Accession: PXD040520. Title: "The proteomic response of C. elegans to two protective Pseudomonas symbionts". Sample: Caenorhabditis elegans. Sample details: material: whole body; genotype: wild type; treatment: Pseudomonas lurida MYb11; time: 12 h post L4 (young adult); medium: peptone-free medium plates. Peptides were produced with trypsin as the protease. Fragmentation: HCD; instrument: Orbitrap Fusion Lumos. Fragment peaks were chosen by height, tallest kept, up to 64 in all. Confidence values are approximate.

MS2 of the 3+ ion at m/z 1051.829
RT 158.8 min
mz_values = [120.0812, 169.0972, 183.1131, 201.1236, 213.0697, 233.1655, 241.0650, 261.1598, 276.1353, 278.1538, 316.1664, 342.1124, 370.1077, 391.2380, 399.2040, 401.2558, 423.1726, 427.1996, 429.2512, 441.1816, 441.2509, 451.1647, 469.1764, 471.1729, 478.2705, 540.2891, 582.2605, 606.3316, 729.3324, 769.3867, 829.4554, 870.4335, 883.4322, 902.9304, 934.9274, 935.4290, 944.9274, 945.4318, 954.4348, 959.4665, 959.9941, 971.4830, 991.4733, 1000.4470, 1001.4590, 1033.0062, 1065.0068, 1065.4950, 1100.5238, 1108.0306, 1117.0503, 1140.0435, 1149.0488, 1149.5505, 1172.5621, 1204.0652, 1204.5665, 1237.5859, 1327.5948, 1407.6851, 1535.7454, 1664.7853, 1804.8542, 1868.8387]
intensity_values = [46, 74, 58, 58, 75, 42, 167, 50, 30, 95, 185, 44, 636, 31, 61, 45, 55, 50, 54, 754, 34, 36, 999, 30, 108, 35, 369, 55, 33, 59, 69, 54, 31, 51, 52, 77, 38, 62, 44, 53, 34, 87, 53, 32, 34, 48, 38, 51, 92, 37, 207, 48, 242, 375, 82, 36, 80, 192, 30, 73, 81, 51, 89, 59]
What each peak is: 278.15 (y2 +MK) | 391.24 (y3 +I) | 478.27 (y4 +S) | 606.33 (y5 +Q) | 769.39 (y6 +Y) | 870.43 (y7 +T) | 971.48 (y8 +T) | 1100.52 (y9 +E) | 1237.59 (y10 +H) | 1407.69 (y12 +GI) | 1535.75 (y14 +GA) | 1664.79 (y15 +E) | 1868.84 (y17 +GM(+15.99)) | 934.93 (y17++) | 991.47 (y18++ +I) | 1065.01 (y19++ +F) | 1149.05 (y21++ +PA) | 241.07 (b2 +C(+39.99)P) | 370.11 (b3 +E) | 469.18 (b4 +V) | 582.26 (b5 +L) | 729.33 (b6 +F) | 954.43 (b8 +QP) | 1172.56 (b10 +AF) | 1804.85 (y17-CH4SO) | 902.93 (y17-CH4SO++) | 959.47 (y18-CH4SO++) | 1033.01 (y19-CH4SO++) | 1117.05 (y21-CH4SO++) | 1140.04 (y21-H2O++) | 1204.07 (y22-H2O++) | 1204.57 (y22-NH3++) | 451.16 (b4-H2O) | 213.07 (a2) | 342.11 (a3) | 441.18 (a4) | 169.10 (int(PA)) | 183.11 (int(SI-H2O)) | 201.12 (int(SI)) | 233.17 (int(LF-CO)) | 261.16 (int(LF)) | 276.14 (int(FQ)) | 316.17 (int(PAF)) | 429.25 (int(PAFI)) | 120.08 (F immonium) | 935.43 (y17++ M+1) | 1149.55 (y21++ M+1)
ID: C(+39.99)PEVLFQPAFIGM(+15.99)EGAGIHETTYQSIMK (confidence 0.75)
Precursor neutral mass: 3152.465 Da